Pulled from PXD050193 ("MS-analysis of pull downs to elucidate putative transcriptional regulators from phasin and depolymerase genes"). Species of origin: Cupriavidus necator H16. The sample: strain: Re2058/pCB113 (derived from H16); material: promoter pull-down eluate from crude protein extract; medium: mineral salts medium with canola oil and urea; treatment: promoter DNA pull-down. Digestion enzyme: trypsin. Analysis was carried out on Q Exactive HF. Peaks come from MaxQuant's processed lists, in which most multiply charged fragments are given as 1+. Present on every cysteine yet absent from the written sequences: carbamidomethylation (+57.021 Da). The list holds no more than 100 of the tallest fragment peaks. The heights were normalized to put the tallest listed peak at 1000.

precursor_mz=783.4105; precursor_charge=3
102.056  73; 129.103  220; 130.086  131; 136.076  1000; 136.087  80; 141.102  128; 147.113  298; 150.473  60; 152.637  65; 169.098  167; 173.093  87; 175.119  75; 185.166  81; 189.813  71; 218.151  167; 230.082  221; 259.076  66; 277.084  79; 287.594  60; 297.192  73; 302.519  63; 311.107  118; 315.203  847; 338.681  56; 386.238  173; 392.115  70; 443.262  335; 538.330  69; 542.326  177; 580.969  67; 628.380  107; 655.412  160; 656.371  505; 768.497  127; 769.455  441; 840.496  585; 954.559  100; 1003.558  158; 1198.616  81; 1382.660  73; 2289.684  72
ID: RTTPSIIAYM[+15.9949]EDGEILVGAPAK
Probability correct: 99%
Modified residues: oxidation on M10
Chemical formula: C103H170N26O34S
Theoretical neutral mass: 2347.2093 Da
Mass error: +0.1 ppm
Matched intensity: 83%
Protein's organism: Cupriavidus necator
Precursor neutral mass: 2347.210 Da
Peptide ends: one end was not made by the enzyme
Order not shown by the fragments: R1-I6, E11-D12, G13-E14
Fragment matches: immonium E = 102.06, y1-H2O = 129.10, y1-NH3 = 130.09, immonium Y = 136.08, int(AP-CO) = 141.10, y1 = 147.11, int(AP) = 169.10, y2 = 218.15, int(M[+15.9949]E-H2O) = 259.08, int(M[+15.9949]E) = 277.08, y3-H2O = 297.19, int(YM[+15.9949]) = 311.11, y3 = 315.20, y4 = 386.24, y5 = 443.26, y6 = 542.33, a6 = 628.38, y7 = 655.41, b6 = 656.37, y8 = 768.50, b7 = 769.46, b8 = 840.50, y10 = 954.56, b9 = 1003.56, y12 = 1198.62